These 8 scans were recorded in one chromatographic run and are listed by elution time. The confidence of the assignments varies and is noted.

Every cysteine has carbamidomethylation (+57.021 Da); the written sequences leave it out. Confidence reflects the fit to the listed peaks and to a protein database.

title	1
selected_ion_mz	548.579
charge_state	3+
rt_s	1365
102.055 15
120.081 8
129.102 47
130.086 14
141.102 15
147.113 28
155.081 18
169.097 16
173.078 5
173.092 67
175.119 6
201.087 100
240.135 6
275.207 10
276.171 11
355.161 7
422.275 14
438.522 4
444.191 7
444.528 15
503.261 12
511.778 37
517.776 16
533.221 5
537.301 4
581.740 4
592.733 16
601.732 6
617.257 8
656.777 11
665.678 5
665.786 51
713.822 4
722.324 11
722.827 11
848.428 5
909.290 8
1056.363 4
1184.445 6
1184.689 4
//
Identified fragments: y1 = 147.113; y2 = 275.207; y3 = 422.275; y4 = 537.301; y9(2+) = 581.740; y10(2+) = 617.257; y11(2+) = 665.786; y11(3+) = 444.191; y12(2+) = 722.324; b2 = 201.087; y1-18 = 129.102; y1-17 = 130.086; y11-18(2+) = 656.777; y12-17(2+) = 713.822; a2 = 173.092; internal PA-28 = 141.102; internal PA = 169.097; internal PAA = 240.135; internal FK = 276.171; Imm-E = 102.055; Imm-F = 120.081; y12(2+) iso1 = 722.827
Suggested sequence: AELPAADQCEDFKK and a sodium ion in place of a proton (+21.982 Da), position not fixed by the fragments (90%)
Precursor neutral mass: 1642.715 Da

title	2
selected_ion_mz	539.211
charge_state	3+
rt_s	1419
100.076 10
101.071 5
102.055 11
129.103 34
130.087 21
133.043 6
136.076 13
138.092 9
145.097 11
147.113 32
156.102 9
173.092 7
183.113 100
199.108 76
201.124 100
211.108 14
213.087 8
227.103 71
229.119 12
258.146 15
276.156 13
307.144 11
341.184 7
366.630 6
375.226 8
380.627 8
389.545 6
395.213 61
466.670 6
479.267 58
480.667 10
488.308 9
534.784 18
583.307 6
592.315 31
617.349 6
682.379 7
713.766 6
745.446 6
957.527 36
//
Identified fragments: y1 = 147.113; y2 = 307.144; b2 = 173.092; y1-18 = 129.103; y1-17 = 130.087; y11-17(2+) = 713.766; a2 = 145.097; Imm-Q = 101.071; Imm-E = 102.055; Imm-C(cam) = 133.043; Imm-Y = 136.076
Suggested sequence: ATQEYEAEYSVCK plus a calcium ion in place of two protons (+37.947 Da), site not determined (40%)
Precursor neutral mass: 1614.611 Da

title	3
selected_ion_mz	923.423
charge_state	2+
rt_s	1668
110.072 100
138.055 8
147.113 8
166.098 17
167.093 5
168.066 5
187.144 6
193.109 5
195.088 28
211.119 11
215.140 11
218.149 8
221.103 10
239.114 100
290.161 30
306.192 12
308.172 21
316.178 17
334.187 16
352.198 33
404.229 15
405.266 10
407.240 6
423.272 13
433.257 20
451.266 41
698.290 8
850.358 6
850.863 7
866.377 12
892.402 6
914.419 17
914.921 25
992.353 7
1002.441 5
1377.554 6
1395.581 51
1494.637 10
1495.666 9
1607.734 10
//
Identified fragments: y1 = 147.113; y2 = 218.149; y3 = 404.229; y13 = 1395.581; y13(2+) = 698.290; y14 = 1494.637; y15 = 1607.734; b2 = 239.114; b3 = 352.198; b4 = 451.266; b9 = 1002.441; y13-18 = 1377.554; b2-18 = 221.103; b3-18 = 334.187; b4-18 = 433.257; a2 = 211.119; a4 = 423.272; p-18(2+) = 914.419; internal TI-28 = 187.144; internal TI = 215.140; Imm-H = 110.072; p-18(2+) iso1 = 914.921
Suggested sequence: HTIVPESTDGNGPDWAK with a sodium ion in place of a proton (+21.982 Da) (unlocalised) (40%)
Precursor neutral mass: 1844.831 Da

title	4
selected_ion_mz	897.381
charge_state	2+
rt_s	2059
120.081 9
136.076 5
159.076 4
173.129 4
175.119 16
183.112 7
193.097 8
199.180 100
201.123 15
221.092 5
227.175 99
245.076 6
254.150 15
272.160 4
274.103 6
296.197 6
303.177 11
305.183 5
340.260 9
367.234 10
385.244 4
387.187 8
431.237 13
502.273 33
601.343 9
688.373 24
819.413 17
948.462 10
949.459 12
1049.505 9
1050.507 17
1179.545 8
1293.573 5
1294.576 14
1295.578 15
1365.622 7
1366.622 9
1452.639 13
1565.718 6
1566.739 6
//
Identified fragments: none made
Suggested sequence: unassigned
Precursor neutral mass: 1792.747 Da

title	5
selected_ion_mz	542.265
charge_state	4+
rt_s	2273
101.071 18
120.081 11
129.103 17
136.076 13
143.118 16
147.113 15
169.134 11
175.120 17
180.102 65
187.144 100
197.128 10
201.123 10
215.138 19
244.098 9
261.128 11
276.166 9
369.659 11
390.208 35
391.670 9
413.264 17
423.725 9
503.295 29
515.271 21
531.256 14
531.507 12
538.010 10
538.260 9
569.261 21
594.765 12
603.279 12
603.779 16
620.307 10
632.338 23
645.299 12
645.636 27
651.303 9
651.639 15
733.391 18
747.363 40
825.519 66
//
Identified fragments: y1 = 175.120; y2 = 276.166; y3 = 390.208; y4 = 503.295; y5 = 632.338; y6 = 747.363; y9(2+) = 515.271; y17(3+) = 651.303; b2 = 215.138; b2-18 = 197.128; a2 = 187.144; p-17(4+) = 538.010; Imm-Q = 101.071; p-17(4+) iso1 = 538.260; y17(3+) iso1 = 651.639
Suggested sequence: TLQDINSLVDGPKDEINTR, carrying a potassium ion in place of a proton (+37.956 Da) at an undetermined site (40%)
Precursor neutral mass: 2165.031 Da

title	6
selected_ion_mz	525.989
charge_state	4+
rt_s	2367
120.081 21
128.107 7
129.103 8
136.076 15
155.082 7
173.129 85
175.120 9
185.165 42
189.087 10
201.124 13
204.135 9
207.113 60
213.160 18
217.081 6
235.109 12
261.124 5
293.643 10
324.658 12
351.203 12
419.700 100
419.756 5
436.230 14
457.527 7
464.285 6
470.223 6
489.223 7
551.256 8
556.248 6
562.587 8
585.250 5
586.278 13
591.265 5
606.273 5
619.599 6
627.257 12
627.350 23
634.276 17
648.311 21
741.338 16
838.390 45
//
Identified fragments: y1 = 175.120; y3 = 436.230; y4 = 551.256; y5 = 648.311; y5(2+) = 324.658; y16(3+) = 634.276; b2 = 201.124; a2 = 173.129; Imm-F = 120.081
Suggested sequence: SLSETHANTLFVDPDNFR with a potassium ion in place of a proton (+37.956 Da); the site is not settled (40%)
Precursor neutral mass: 2099.927 Da

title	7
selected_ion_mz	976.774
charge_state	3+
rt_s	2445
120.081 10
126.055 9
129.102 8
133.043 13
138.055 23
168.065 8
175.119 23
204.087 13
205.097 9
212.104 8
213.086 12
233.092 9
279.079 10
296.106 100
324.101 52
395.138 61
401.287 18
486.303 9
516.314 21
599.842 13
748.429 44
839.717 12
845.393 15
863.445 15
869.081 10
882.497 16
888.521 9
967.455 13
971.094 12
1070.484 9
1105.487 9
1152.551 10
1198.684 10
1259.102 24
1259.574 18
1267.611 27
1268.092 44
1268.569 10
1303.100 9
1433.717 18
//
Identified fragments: y1 = 175.119; y3 = 401.287; y4 = 516.314; y23(3+) = 845.393; y24(3+) = 869.081; b2 = 324.101; b3 = 395.138; y21-18(2+) = 1152.551; a1 = 133.043; a2 = 296.106; p-17(3+) = 971.094; internal PD = 213.086
Suggested sequence: CYAPDIANGAVIGPPKDNYNEDDILR and a calcium ion in place of two protons (+37.947 Da), position not fixed by the fragments (40%)
Precursor neutral mass: 2927.300 Da

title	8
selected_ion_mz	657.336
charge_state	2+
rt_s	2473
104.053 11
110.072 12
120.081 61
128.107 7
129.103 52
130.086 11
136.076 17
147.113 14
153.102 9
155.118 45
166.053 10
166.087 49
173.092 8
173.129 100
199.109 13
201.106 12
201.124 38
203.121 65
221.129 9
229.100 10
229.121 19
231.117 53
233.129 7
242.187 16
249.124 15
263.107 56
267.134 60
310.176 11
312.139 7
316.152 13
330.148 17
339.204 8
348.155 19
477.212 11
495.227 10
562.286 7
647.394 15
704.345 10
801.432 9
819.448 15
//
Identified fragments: y1 = 166.087; y2 = 267.134; y4 = 495.227; b2 = 231.117; b7 = 819.448; y2-18 = 249.124; y4-18 = 477.212; b7-18 = 801.432; a2 = 203.121; internal PM-28 = 201.106; internal PM = 229.100; internal IK = 242.187; internal PMT-18 = 312.139; internal PMT = 330.148; internal PYS = 348.155; Imm-M = 104.053; Imm-F = 120.081; Imm-Y = 136.076
Suggested sequence: VMIKPYSPMTF (80%)
Precursor neutral mass: 1312.657 Da

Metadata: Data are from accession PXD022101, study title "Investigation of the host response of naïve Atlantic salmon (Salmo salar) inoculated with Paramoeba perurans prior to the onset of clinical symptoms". Origin (species): Salmo salar. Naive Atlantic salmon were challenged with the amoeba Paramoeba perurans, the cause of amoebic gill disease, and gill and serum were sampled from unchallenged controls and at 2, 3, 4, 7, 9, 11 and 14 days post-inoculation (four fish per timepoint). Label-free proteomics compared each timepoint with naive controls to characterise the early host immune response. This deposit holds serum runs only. Sample details: material: blood serum. Protein cleavage by trypsin. Instrument and fragmentation method: Q Exactive, HCD.